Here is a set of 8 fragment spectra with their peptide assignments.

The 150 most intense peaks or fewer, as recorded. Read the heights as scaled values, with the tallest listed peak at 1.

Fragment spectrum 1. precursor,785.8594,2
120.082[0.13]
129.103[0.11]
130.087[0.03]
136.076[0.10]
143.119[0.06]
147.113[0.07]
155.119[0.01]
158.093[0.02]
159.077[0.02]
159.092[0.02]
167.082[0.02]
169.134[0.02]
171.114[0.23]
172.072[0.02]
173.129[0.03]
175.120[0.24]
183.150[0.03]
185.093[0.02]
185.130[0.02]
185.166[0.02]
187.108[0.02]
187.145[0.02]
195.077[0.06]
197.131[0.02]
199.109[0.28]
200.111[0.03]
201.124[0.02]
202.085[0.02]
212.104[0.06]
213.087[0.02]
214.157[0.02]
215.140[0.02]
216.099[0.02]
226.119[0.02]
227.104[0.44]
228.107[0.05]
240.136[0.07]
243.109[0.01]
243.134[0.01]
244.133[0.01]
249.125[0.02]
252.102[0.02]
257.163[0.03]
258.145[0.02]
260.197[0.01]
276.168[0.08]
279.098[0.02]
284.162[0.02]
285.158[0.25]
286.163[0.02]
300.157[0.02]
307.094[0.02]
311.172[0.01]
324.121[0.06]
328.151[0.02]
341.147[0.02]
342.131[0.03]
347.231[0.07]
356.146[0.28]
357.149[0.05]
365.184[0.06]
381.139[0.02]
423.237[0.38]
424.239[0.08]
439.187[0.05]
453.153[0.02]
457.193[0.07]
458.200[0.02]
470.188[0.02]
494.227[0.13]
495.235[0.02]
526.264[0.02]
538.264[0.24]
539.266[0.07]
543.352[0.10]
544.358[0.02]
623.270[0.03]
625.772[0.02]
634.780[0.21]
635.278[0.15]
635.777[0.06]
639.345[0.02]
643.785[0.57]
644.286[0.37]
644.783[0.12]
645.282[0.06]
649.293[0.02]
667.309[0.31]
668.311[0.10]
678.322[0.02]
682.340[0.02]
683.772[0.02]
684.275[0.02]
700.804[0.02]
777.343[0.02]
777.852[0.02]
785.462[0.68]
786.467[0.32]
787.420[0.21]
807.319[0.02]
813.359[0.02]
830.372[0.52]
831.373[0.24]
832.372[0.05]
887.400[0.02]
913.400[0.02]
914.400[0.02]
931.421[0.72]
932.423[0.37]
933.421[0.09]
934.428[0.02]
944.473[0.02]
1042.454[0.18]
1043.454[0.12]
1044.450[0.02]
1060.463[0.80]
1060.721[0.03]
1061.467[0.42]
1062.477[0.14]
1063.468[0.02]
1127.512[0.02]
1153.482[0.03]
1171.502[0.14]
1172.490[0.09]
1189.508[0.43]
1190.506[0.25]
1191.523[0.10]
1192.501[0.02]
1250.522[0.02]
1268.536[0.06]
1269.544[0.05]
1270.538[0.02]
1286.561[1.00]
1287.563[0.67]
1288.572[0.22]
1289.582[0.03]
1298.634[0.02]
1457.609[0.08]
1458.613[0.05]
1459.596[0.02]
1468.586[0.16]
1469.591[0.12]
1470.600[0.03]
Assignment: LGNPEETYEDFTR - 0.99
Assignments: 175.120: y1, 276.168: y2, 423.237: y3, 538.264: y4, 667.309: y5, 830.372: y6, 931.421: y7, 1060.463: y8, 1189.508: y9, 1286.561: y10, 643.785: y10^2, 700.804: y11^2, 171.114: b2, 285.158: b3, 158.093: y1-NH3, 649.293: y5-H2O, 914.400: y7-NH3, 1042.454: y8-H2O, 1171.502: y9-H2O, 1172.490: y9-NH3, 634.780: y10-H2O^2, 365.184: b4-NH3, 494.227: b5-NH3, 623.270: b6-NH3, 143.119: a2, 257.163: a3, 777.343: parent-NH3^2, 172.072: int. GN, 199.109: int. PE-CO, 212.104: int. NP, 227.104: int. PE, 249.125: int. FT, 341.147: int. NPE, 356.146: int. PEE, 457.193: int. PEET, 470.188: int. NPEE, 120.082: imm. F, 136.076: imm. Y, 200.111: int. PE-CO 13C, 228.107: int. PE 13C, 286.163: b3 13C, 357.149: int. PEE 13C, 424.239: y3 13C, 458.200: int. PEET 13C, 495.235: b5-NH3 13C, 539.266: y4 13C, 635.278: y10-H2O^2 13C, 635.777: y10-H2O^2 13C2, 644.286: y10^2 13C, 644.783: y10^2 13C2, 645.282: y10^2 13C3, 668.311: y5 13C, 831.373: y6 13C, 832.372: y6 13C2, 932.423: y7 13C, 933.421: y7 13C2, 934.428: y7 13C3, 1043.454: y8-H2O 13C, 1044.450: y8-H2O 13C2, 1061.467: y8 13C, 1062.477: y8 13C2, 1190.506: y9 13C, 1287.563: y10 13C, 1288.572: y10 13C2, 1289.582: y10 13C3

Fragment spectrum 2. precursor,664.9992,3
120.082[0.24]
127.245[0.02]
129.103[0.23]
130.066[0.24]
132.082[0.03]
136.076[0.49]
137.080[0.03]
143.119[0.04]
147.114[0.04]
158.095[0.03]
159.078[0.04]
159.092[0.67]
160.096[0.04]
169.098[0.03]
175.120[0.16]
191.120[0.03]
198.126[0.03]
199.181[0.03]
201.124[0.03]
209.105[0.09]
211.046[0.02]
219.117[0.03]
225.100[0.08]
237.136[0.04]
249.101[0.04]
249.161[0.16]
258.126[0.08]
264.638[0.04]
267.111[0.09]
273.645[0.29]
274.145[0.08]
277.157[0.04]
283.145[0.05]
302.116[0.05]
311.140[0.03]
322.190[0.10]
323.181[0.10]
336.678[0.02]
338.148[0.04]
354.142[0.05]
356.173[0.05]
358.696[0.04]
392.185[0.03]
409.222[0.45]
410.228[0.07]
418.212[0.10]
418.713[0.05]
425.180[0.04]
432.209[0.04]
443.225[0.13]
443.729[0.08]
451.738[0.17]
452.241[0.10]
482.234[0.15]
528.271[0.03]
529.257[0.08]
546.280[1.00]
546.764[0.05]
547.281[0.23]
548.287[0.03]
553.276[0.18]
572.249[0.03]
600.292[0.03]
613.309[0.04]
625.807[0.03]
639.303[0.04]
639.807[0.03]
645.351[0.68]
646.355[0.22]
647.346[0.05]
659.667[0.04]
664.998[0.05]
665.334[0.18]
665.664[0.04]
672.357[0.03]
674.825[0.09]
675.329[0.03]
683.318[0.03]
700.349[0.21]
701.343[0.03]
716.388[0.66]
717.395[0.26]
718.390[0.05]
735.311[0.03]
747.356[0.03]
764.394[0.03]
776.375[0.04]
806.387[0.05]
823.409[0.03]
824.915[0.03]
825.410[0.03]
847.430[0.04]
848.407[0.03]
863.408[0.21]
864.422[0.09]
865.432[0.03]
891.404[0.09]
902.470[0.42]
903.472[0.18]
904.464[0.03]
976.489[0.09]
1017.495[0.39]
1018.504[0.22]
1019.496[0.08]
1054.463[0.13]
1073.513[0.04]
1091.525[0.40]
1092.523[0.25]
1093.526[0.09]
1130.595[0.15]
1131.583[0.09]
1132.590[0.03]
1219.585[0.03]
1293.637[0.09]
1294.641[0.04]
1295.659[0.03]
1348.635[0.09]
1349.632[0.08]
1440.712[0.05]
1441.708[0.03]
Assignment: KSEHAFYLDWAVHSFR - 0.99
Assignments: 175.120: y1, 322.190: y2, 409.222: y3, 546.280: y4, 273.645: y4^2, 645.351: y5, 323.181: y5^2, 716.388: y6, 358.696: y6^2, 902.470: y7, 451.738: y7^2, 1017.495: y8, 1130.595: y9, 1293.637: y10, 1440.712: y11, 824.915: y13^2, 482.234: b4, 553.276: b5, 700.349: b6, 863.408: b7, 432.209: b7^2, 976.489: b8, 1091.525: b9, 639.303: b10^2, 1348.635: b11, 674.825: b11^2, 158.095: y1-NH3, 528.271: y4-H2O, 529.257: y4-NH3, 264.638: y4-H2O^2, 443.225: y7-NH3^2, 198.126: b2-H2O, 683.318: b6-NH3, 1073.513: b9-H2O, 664.998: parent^3, 209.105: int. HA, 225.100: int. HS, 237.136: int. VH, 249.101: int. EH-H2O, 249.161: int. YL-CO, 258.126: int. WA, 267.111: int. EH, 277.157: int. YL, 283.145: int. FY-CO, 302.116: int. DW, 311.140: int. FY, 338.148: int. EHA, 354.142: int. SEH, 356.173: int. HAF, 392.185: int. YLD, 425.180: int. SEHA, 120.082: imm. F, 136.076: imm. Y, 159.092: imm. W, 137.080: imm. Y 13C, 160.096: imm. W 13C, 274.145: y4^2 13C, 410.228: y3 13C, 443.729: y7-NH3^2 13C, 452.241: y7^2 13C, 547.281: y4 13C, 548.287: y4 13C2, 639.807: b10^2 13C, 646.355: y5 13C, 675.329: b11^2 13C, 717.395: y6 13C, 825.410: y13^2 13C, 903.472: y7 13C, 1018.504: y8 13C, 1092.523: b9 13C, 1093.526: b9 13C2, 1294.641: y10 13C, 1349.632: b11 13C, 1441.708: y11 13C

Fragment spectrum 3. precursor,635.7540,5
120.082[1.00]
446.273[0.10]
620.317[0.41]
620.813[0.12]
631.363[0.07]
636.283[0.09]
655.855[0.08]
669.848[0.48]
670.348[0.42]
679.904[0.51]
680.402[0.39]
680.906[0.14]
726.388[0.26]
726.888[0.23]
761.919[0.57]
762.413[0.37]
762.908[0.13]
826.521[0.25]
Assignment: FSEPIRDSHVAVLAFFPVGAHAGPLLAVTR - 0.90
Assignments: 446.273: y4, 826.521: y8, 631.363: y13^2, 679.904: y14^2, 620.317: b11^2, 669.848: b12^2, 726.388: b13^2, 761.919: b14^2, 120.082: imm. F, 620.813: b11^2 13C, 670.348: b12^2 13C, 680.402: y14^2 13C, 680.906: y14^2 13C2, 726.888: b13^2 13C

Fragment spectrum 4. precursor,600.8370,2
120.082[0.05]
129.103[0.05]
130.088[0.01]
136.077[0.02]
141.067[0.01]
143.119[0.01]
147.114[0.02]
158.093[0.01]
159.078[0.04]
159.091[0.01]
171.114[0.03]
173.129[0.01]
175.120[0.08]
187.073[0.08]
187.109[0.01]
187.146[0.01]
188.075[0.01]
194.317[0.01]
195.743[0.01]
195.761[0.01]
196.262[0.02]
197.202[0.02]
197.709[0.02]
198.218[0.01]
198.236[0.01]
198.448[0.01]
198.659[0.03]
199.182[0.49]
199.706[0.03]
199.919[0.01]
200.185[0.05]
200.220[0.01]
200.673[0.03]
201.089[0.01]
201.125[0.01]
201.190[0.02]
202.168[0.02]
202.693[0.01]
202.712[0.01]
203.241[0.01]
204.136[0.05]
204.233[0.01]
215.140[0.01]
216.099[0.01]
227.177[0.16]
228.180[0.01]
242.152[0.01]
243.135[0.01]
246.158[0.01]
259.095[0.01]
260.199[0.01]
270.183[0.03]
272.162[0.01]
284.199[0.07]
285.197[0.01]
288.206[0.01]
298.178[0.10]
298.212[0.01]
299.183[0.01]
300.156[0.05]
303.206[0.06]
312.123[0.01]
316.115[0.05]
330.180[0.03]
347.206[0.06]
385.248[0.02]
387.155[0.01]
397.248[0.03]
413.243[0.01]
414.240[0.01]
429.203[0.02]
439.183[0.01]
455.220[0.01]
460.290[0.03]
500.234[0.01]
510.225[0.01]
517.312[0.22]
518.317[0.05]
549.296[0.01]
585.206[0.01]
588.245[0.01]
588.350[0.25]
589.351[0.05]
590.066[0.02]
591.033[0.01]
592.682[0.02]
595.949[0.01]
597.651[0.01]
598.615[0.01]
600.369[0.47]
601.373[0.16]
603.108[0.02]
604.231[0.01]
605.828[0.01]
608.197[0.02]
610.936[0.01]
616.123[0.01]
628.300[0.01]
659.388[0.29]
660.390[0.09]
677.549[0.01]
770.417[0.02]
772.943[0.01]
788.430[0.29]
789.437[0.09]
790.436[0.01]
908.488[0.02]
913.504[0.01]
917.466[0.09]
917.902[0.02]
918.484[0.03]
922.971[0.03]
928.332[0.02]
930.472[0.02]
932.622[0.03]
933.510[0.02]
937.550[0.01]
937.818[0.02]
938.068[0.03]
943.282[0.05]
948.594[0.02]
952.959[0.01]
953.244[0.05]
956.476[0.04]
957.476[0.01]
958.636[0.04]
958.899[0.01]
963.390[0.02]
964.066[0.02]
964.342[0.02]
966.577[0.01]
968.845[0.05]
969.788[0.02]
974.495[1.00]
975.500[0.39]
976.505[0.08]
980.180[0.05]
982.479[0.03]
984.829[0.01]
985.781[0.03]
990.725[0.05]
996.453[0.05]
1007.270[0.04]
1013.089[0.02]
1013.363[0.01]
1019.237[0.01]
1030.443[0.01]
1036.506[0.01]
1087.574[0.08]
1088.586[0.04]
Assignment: LLGEEAAGITAR - 0.99
Assignments: 175.120: y1, 246.158: y2, 347.206: y3, 460.290: y4, 517.312: y5, 588.350: y6, 659.388: y7, 788.430: y8, 917.466: y9, 974.495: y10, 1087.574: y11, 227.177: b2, 284.199: b3, 413.243: b4, 158.093: y1-NH3, 330.180: y3-NH3, 770.417: y8-H2O, 199.182: a2, 385.248: a4, 143.119: int. LG-CO, 159.078: int. GE-CO, 171.114: int. LG, 187.073: int. GE, 187.146: int. IT-CO, 201.089: int. EA, 215.140: int. IT, 242.152: int. AGI, 259.095: int. EE, 272.162: int. GIT, 300.156: int. LGE, 316.115: int. GEE, 387.155: int. GEEA, 429.203: int. LGEE, 188.075: int. GE 13C, 200.185: a2 13C, 228.180: b2 13C, 518.317: y5 13C, 589.351: y6 13C, 660.390: y7 13C, 789.437: y8 13C, 790.436: y8 13C2, 975.500: y10 13C, 976.505: y10 13C2, 1088.586: y11 13C

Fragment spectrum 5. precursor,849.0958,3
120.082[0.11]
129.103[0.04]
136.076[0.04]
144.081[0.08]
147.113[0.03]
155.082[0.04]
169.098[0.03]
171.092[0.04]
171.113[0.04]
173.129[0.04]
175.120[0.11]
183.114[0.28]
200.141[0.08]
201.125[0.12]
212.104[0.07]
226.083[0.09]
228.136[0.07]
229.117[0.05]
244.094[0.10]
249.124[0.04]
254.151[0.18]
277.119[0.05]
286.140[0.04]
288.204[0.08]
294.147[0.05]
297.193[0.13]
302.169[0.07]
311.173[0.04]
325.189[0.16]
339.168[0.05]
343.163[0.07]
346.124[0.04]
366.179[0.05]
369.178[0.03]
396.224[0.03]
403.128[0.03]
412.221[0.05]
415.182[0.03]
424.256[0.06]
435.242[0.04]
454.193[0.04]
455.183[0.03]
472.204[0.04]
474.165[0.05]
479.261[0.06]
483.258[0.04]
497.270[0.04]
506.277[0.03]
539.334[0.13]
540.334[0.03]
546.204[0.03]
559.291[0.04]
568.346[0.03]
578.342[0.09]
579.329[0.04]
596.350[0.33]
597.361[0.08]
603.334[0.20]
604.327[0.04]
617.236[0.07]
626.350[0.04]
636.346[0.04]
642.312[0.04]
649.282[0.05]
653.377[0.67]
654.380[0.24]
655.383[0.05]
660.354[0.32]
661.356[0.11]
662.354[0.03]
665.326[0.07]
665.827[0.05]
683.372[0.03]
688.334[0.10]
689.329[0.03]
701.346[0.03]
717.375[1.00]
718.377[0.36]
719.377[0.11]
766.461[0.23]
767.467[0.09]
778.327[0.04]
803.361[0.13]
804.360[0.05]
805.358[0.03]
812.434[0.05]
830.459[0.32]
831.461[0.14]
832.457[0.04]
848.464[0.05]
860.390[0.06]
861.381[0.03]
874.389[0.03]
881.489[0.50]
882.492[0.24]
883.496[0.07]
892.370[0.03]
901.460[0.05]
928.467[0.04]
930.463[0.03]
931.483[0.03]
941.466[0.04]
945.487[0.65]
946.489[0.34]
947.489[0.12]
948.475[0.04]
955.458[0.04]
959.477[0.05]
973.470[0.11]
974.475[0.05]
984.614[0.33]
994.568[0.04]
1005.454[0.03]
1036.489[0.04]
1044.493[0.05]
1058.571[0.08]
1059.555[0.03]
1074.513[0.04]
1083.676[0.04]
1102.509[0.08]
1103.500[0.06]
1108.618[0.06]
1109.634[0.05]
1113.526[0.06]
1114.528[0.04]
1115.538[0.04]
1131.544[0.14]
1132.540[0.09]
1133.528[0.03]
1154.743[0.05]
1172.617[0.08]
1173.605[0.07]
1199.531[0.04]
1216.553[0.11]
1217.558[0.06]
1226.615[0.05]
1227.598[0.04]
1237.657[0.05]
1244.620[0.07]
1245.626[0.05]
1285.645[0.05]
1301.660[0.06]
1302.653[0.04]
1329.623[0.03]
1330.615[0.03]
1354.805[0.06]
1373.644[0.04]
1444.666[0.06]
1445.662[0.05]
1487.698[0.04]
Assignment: VTAPGGISFEDGIENIDIGGPAM(ox)IR - 0.99
Assignments: 175.120: y1, 288.204: y2, 435.242: y3, 506.277: y4, 603.334: y5, 302.169: y5^2, 660.354: y6, 717.375: y7, 830.459: y8, 945.487: y9, 1058.571: y10, 1172.617: y11, 1301.660: y12, 201.125: b2, 483.258: b6, 596.350: b7, 683.372: b8, 1074.513: b11, 1131.544: b12, 1244.620: b13, 1487.698: b15, 539.334: y5-CH4SO, 653.377: y7-CH4SO, 766.461: y8-CH4SO, 881.489: y9-CH4SO, 928.467: y9-NH3, 994.568: y10-CH4SO, 1108.618: y11-CH4SO, 1237.657: y12-CH4SO, 183.114: b2-H2O, 254.151: b3-H2O, 812.434: b9-H2O, 1113.526: b12-H2O, 1226.615: b13-H2O, 173.129: a2, 568.346: a7, 655.383: a8, 155.082: int. PG, 169.098: int. AP, 171.113: int. GI, 200.141: int. NI-CO, 212.104: int. PGG, 226.083: int. EN-H2O, 228.136: int. NI, 244.094: int. EN, 249.124: int. FE-CO, 277.119: int. FE, 286.140: int. DGI, 325.189: int. PGGI, 343.163: int. NID, 412.221: int. PGGIS, 415.182: int. EDGI, 472.204: int. ENID, 559.291: int. PGGISF, 120.082: imm. F, 540.334: y5-CH4SO 13C, 654.380: y7-CH4SO 13C, 661.356: y6 13C, 662.354: y6 13C2, 718.377: y7 13C, 719.377: y7 13C2, 767.467: y8-CH4SO 13C, 831.461: y8 13C, 832.457: y8 13C2, 882.492: y9-CH4SO 13C, 883.496: y9-CH4SO 13C2, 946.489: y9 13C, 947.489: y9 13C2, 1114.528: b12-H2O 13C, 1115.538: b12-H2O 13C2, 1132.540: b12 13C, 1245.626: b13 13C, 1302.653: y12 13C

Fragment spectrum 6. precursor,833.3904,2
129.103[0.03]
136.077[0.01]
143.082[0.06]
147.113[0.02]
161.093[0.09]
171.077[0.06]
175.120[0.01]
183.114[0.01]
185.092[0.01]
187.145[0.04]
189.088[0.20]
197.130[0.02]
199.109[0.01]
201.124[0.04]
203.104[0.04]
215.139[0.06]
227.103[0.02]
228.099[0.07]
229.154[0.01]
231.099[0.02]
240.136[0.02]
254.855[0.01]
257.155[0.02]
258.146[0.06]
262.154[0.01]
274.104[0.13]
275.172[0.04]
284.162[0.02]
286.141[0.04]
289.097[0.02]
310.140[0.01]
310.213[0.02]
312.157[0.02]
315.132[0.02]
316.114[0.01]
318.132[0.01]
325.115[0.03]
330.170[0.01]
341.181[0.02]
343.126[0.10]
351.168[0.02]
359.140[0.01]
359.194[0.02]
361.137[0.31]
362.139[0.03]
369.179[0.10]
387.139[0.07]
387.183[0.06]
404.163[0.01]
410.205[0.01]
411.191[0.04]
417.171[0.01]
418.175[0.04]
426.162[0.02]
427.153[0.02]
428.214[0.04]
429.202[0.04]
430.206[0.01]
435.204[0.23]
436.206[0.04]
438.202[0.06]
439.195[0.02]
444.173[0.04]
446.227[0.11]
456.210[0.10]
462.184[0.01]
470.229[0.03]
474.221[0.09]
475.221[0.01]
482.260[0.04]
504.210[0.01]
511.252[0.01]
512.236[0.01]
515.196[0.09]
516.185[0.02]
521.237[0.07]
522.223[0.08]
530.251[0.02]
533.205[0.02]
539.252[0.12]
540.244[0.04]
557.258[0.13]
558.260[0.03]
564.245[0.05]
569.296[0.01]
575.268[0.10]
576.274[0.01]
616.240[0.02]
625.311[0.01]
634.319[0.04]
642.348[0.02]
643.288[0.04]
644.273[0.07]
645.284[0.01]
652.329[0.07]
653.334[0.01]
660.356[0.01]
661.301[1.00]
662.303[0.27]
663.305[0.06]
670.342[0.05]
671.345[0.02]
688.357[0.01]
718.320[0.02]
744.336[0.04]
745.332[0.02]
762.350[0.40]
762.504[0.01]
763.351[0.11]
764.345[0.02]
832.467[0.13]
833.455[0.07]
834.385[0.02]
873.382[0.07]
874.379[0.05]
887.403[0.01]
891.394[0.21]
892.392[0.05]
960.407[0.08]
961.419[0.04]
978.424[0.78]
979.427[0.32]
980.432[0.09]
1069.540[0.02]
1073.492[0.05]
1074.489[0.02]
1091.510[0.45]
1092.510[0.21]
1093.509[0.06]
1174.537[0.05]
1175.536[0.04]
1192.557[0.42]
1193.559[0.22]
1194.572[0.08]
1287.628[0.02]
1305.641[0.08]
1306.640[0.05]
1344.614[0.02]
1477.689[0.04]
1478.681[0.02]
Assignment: STGDLTLSETPEC(cam)QK - 0.99
Assignments: 147.113: y1, 275.172: y2, 435.204: y3, 564.245: y4, 661.301: y5, 762.350: y6, 891.394: y7, 978.424: y8, 1091.510: y9, 1192.557: y10, 1305.641: y11, 1477.689: y13, 189.088: b2, 361.137: b4, 474.221: b5, 575.268: b6, 688.357: b7, 129.103: y1-H2O, 258.146: y2-NH3, 418.175: y3-NH3, 643.288: y5-H2O, 644.273: y5-NH3, 744.336: y6-H2O, 873.382: y7-H2O, 960.407: y8-H2O, 1073.492: y9-H2O, 1174.537: y10-H2O, 1287.628: y11-H2O, 171.077: b2-H2O, 228.099: b3-H2O, 343.126: b4-H2O, 456.210: b5-H2O, 557.258: b6-H2O, 670.342: b7-H2O, 161.093: a2, 446.227: a5, 660.356: a7, 183.114: int. LS-H2O, 187.145: int. LT-CO, 197.130: int. LT-H2O, 199.109: int. TP, 201.124: int. LS, 203.104: int. ET-CO, 215.139: int. LT, 227.103: int. PE, 231.099: int. ET, 274.104: int. TGD, 286.141: int. GDL, 289.097: int. C(cam)Q, 312.157: int. DLT-H2O, 318.132: int. SET, 330.170: int. DLT, 515.196: int. PEC(cam)Q, 362.139: b4 13C, 436.206: y3 13C, 475.221: b5 13C, 558.260: b6-H2O 13C, 576.274: b6 13C, 662.303: y5 13C, 663.305: y5 13C2, 671.345: b7-H2O 13C, 763.351: y6 13C, 874.379: y7-H2O 13C, 892.392: y7 13C, 961.419: y8-H2O 13C, 979.427: y8 13C, 980.432: y8 13C2, 1074.489: y9-H2O 13C, 1092.510: y9 13C, 1093.509: y9 13C2, 1175.536: y10-H2O 13C, 1193.559: y10 13C, 1194.572: y10 13C2, 1306.640: y11 13C, 1478.681: y13 13C

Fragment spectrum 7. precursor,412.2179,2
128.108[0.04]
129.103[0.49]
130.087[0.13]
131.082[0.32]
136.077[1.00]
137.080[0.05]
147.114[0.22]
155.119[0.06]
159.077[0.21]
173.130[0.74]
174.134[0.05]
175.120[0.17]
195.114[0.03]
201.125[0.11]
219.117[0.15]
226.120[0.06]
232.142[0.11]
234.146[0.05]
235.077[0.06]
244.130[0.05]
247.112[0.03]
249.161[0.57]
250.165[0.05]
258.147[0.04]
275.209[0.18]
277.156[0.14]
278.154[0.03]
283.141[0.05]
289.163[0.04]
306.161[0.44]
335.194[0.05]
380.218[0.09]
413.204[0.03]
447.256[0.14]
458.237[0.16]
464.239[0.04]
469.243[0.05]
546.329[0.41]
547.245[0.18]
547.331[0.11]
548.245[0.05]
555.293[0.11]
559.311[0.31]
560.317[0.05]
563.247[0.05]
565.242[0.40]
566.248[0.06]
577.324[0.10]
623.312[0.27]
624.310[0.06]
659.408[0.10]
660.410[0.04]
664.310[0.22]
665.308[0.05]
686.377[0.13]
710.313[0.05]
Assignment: M(ox)VIETSK - 0.90
Assignments: 147.114: y1, 234.146: y2, 335.194: y3, 464.239: y4, 577.324: y5, 289.163: y5^2, 247.112: b2, 129.103: y1-H2O, 130.087: y1-NH3, 559.311: y5-H2O, 219.117: a2, 380.218: parent-CH4SO^2, 560.317: y5-H2O 13C

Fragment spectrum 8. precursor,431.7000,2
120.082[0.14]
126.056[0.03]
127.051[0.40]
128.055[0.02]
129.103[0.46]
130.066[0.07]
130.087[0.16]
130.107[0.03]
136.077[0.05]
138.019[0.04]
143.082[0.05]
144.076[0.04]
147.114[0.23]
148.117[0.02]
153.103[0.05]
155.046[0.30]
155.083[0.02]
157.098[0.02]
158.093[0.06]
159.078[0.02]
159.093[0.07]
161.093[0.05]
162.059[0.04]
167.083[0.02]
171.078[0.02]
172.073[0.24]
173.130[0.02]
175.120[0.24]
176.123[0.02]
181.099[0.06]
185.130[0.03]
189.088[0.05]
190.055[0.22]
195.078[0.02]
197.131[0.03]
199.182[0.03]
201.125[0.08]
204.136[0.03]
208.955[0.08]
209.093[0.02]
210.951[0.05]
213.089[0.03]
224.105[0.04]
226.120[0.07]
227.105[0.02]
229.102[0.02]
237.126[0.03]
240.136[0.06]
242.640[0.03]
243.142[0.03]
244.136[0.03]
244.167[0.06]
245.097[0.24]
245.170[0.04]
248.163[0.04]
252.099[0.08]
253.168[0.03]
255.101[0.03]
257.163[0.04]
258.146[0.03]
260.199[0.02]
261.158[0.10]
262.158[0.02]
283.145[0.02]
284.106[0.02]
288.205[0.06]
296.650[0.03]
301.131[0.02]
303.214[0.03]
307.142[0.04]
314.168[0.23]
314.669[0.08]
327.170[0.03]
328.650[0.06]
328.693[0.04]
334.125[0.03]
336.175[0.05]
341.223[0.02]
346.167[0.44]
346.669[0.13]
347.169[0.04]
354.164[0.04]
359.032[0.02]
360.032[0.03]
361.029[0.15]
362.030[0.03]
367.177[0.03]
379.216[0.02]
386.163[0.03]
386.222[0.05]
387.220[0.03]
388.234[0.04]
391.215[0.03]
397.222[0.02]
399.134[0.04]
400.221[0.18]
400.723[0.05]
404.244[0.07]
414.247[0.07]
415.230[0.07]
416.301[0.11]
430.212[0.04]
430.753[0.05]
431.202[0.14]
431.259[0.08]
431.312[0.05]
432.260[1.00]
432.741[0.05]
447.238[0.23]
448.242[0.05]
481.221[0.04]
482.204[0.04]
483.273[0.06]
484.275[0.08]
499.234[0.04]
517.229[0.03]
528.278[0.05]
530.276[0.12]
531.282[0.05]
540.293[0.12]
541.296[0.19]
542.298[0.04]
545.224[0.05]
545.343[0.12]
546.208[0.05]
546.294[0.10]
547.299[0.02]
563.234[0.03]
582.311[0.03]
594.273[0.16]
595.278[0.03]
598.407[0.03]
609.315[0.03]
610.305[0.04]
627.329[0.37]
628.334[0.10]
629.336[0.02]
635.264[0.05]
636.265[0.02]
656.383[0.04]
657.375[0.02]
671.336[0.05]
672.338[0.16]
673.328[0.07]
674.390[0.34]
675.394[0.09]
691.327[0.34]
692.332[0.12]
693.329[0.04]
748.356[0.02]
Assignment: GNPM(ox)WNK - 0.98
Assignments: 147.114: y1, 261.158: y2, 447.238: y3, 594.273: y4, 691.327: y5, 346.167: y5^2, 172.073: b2, 129.103: y1-H2O, 130.087: y1-NH3, 530.276: y4-CH4SO, 627.329: y5-CH4SO, 314.168: y5-CH4SO^2, 155.046: b2-NH3, 252.099: b3-NH3, 399.134: b4-NH3, 144.076: a2, 545.224: int. NPM(ox)W, 159.093: imm. W, 130.107: y1-H2O 13C, 148.117: y1 13C, 314.669: y5-CH4SO^2 13C, 346.669: y5^2 13C, 347.169: y5^2 13C2, 448.242: y3 13C, 531.282: y4-CH4SO 13C, 595.278: y4 13C, 628.334: y5-CH4SO 13C, 629.336: y5-CH4SO 13C2, 692.332: y5 13C, 693.329: y5 13C2

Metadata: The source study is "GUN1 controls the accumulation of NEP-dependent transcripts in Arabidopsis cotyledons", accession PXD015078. The sample material stems from Arabidopsis thaliana. Protease: trypsin. Measurements were performed with Q Exactive as the instrument.